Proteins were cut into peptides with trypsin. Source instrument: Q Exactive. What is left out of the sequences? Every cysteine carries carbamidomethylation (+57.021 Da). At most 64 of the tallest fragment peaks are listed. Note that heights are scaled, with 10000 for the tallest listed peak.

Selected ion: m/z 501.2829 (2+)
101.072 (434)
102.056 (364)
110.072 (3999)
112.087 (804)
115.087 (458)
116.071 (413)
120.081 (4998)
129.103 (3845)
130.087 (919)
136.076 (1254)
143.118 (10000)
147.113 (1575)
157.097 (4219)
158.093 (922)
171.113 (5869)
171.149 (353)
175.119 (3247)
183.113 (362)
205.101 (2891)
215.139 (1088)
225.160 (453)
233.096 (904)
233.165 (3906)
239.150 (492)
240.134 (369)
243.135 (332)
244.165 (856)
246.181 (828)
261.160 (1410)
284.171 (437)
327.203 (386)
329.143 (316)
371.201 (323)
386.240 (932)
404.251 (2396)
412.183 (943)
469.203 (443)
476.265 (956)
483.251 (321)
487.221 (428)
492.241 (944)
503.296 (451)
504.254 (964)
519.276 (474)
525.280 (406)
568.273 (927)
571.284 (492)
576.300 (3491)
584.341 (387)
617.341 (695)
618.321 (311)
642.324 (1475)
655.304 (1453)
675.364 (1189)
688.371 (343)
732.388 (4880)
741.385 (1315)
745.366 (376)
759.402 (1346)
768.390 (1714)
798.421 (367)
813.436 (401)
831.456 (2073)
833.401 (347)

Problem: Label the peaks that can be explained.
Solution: 147.113 [y1] | 246.181 [y2] | 404.251 [y4] | 519.276 [y5] | 576.300 [y6] | 675.364 [y7] | 732.388 [y8] | 831.456 [y9] | 171.113 [b2] | 327.203 [b4] | 129.103 [y1-H2O] | 130.087 [y1-NH3] | 386.240 [y4-H2O] | 143.118 [a2] | 329.143 [GVGD internal]

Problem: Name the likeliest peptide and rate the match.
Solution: AVVGVGDGTVK
Assignment confidence: almost certain, 99%

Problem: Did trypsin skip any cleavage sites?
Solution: Zero.

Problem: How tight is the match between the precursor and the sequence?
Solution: The error is -4.1 ppm, given a calculated m/z of 501.2849.